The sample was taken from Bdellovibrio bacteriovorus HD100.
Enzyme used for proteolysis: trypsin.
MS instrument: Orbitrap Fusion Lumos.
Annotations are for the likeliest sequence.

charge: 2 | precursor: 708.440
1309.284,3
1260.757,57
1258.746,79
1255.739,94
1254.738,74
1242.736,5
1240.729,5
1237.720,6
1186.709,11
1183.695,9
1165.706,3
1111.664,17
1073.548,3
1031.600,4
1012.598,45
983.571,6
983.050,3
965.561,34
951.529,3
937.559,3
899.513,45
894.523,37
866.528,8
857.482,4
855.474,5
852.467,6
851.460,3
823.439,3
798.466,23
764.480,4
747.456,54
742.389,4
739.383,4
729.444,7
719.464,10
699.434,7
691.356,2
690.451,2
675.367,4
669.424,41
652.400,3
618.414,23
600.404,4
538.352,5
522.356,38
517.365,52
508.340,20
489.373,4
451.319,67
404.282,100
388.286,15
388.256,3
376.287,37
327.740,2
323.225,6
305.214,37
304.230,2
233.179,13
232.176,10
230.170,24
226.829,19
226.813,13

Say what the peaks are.
305.214: cleaved tag
376.287: a1
404.282: b1
451.319: y1
489.373: a2
517.365: b2
522.356: y2
600.404: b3-H2O
618.414: b3
652.400: y3-NH3
669.424: y3
699.434: precursor-H2O^2
719.464: a4
729.444: b4-H2O
747.456: b4
798.466: y4
866.528: a5
894.523: b5
899.513: y5
965.561: b6
1012.598: y6

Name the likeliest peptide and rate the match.
(tmtpro)-VITEFAK(tmtpro) (99%)

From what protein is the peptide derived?
Holliday junction branch migration complex subunit RuvB (ruvB, P61529), residues 316 to 322.

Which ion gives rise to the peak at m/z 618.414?
At m/z 618.414: b3, corresponding to the first 3 residues (VIT), charge 1+.